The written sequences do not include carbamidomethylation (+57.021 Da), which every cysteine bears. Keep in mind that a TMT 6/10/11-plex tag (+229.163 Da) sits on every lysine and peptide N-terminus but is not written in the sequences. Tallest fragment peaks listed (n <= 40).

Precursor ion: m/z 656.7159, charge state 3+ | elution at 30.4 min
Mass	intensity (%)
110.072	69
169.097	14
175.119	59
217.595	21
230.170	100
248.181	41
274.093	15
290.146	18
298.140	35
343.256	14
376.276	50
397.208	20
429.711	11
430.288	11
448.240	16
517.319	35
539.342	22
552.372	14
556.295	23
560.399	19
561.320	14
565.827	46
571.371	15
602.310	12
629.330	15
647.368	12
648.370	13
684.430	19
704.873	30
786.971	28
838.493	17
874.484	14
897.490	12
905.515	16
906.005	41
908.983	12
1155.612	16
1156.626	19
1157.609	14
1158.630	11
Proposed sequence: AVEKEDYDLAK (90%)
Formula: C80[13C]12H149N16[15N]3O27; Calculated mass: 1967.1184 Da
Marked peaks: 230.17 cleaved tag | 376.28 y1 | 430.29 y2-NH3 | 560.40 y3 | 565.83 b6 2+ | 647.37 b7 2+ | 704.87 b8 2+ | 838.49 y5

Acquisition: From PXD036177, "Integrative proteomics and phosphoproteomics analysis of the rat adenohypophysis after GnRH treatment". This sample is of Rattus norvegicus origin. Conditions of this sample: material: adenohypophysis; multiplexed conditions: negative control and GnRH (gonadorelin) treated. Protease for the digest: trypsin. Instrument: Q Exactive HF, HCD.